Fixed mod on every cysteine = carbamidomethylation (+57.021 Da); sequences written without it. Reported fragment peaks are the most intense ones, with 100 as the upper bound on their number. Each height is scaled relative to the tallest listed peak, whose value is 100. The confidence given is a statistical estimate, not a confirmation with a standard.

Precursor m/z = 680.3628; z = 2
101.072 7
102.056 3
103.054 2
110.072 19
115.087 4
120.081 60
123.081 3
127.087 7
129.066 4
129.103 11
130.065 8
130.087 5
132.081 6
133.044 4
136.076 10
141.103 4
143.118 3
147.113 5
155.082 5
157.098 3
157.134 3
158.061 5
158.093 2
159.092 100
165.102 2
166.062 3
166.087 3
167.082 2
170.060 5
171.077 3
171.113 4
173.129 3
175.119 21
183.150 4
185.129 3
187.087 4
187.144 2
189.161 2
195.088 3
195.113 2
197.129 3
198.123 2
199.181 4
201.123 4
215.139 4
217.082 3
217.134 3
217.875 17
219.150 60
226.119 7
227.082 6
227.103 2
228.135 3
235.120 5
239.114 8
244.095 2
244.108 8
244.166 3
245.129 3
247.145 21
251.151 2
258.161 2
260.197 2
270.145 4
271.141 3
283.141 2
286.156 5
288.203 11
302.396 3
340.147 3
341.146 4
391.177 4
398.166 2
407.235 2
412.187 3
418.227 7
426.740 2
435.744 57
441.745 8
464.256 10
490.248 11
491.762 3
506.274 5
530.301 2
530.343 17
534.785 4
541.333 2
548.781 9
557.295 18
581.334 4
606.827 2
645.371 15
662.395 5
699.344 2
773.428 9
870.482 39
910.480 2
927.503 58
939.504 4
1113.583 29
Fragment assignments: 101.072 [Q immonium]; 120.081 [F immonium]; 127.087 [GP-CO internal]; 155.082 [GP internal]; 158.093 [y1-NH3]; 159.092 [W immonium]; 175.119 [y1]; 198.123 [PQ-CO internal]; 219.150 [a2]; 226.119 [PQ internal]; 244.095 [QD internal]; 244.108 [WG internal]; 247.145 [b2]; 258.161 [VW-CO internal]; 283.141 [GPQ internal]; 286.156 [VW internal]; 288.203 [y2]; 341.146 [PQD internal]; 398.166 [GPQD internal]; 426.740 [y6-H2O++]; 435.744 [y6++]; 464.256 [y7++]; 490.248 [b4]; 530.343 [y3]; 548.781 [y8-NH3++]; 557.295 [y8++]; 606.827 [y9++]; 645.371 [y4]; 773.428 [y5]; 870.482 [y6]; 910.480 [y7-NH3]; 927.503 [y7]; 1113.583 [y8]
Assignment: FVWGPQDK[GG]LR
Reliability: very strong, 99%
Could also be: n/a
Modifications: a diglycine remnant of ubiquitin on K8
Bond coverage: 9 of 9
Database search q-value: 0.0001
Observed mass: 1358.711 Da

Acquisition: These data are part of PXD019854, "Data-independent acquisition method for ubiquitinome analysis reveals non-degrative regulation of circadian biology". The sample was prepared from Homo sapiens. Conditions of this sample: strain: U2OS; material: cells; treatment: MG132 (proteasome inhibitor); dose: 10 µM; time: 4 h; medium: DMEM with 10% fetal bovine serum; extract: diGly (K-ε-GG) antibody enrichment; fraction: pool P1. Proteolysis was carried out with trypsin. Recorded with HCD fragmentation (instrument: Q Exactive).